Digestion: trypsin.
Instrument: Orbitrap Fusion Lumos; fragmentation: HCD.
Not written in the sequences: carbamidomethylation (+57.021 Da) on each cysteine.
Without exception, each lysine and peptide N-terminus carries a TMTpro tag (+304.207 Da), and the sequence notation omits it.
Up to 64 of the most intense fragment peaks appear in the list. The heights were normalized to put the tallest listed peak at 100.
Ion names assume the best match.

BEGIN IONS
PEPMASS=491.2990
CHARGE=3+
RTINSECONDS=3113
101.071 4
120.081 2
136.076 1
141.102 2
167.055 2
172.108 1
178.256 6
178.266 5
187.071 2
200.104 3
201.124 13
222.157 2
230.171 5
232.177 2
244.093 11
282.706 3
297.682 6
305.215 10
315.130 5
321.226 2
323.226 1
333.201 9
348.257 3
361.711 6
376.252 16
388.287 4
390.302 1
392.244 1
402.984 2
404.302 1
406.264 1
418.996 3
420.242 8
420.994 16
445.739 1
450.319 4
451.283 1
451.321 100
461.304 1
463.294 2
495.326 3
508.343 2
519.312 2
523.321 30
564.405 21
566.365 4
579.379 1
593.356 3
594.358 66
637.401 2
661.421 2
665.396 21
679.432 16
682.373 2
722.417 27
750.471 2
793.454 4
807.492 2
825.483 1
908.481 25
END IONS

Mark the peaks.
451.321 = y1, 564.405 = y2, 282.706 = y2^2, 679.432 = y3, 750.471 = y4, 807.492 = y5, 376.252 = b1, 523.321 = b2, 594.358 = b3, 665.396 = b4, 722.417 = b5, 793.454 = b6, 908.481 = b7, 661.421 = y3-H2O, 348.257 = a1, 495.326 = a2, 566.365 = a3, 637.401 = a4, 187.071 = int AD, 200.104 = int AAG, 244.093 = int GAD, 315.130 = int AGAD, 120.081 = imm. F, 305.215 = tag ion

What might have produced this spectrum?
AFAAGADIK
Confidence in the match: 99%

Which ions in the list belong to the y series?
y1, y2, y3, y4 and y5.

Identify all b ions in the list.
b1, b2, b3, b4, b5, b6 and b7.

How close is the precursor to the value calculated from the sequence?
We calculate m/z 491.2970, so the error is +4.1 ppm.